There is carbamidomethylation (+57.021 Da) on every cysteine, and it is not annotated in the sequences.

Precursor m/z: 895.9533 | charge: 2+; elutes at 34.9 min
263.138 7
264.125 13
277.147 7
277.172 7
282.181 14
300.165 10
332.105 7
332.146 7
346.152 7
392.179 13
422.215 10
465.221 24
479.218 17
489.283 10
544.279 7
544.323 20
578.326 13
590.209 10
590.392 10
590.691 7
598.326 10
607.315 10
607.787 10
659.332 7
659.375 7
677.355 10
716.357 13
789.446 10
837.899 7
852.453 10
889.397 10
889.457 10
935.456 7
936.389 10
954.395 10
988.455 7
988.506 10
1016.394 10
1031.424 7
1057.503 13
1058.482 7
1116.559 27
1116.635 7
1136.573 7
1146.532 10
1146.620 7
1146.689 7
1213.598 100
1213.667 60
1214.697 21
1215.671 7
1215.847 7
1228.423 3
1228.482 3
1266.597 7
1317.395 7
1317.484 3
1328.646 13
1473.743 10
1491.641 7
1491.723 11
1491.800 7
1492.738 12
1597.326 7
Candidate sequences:
#1 VSIYDPQVTEDQIQR (0.99)
Mass error: +4.1 ppm
Explained intensity: 38%
Protein match: UDP-glucose 6-dehydrogenase (COLO4_21396, A0A1R3ITK2)
Position in protein: 360-374
Species: Corchorus olitorius
Observed mass: 1789.892 Da
Residues whose order the peaks leave open: V1-I3, T9-E10, Q12-R15
Fragment assignments:
- b3-H2O+, 282.181
- internal IYD, 392.179
- internal SIYD, 479.218
- y4+, 544.323
- y10-H2O++, 598.326
- y10++, 607.315
- y5+, 659.332
- y14-NH3++, 837.899
- y7+, 889.457
- y8+, 988.506
- y9+, 1116.559
- y10+, 1213.598
- y11+, 1328.646
- y12-H2O+, 1473.743
- y12+, 1491.723
- y12+ isotope, 1492.738

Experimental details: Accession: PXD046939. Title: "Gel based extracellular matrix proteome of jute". The specimen is from Corchorus olitorius. Seedling ECM isolated by grinding, washing, CaCl2 extraction, filtration, concentration and dialysis; 1-D SDS-PAGE, Coomassie staining, in-gel trypsin digestion of bands; Eksigent nanoLC C18 on TripleTOF 6600, positive IDA mode. Sample details: strain: O-4; material: seedling. Proteins were subjected to digestion with trypsin. Acquisition instrument: TripleTOF 6600.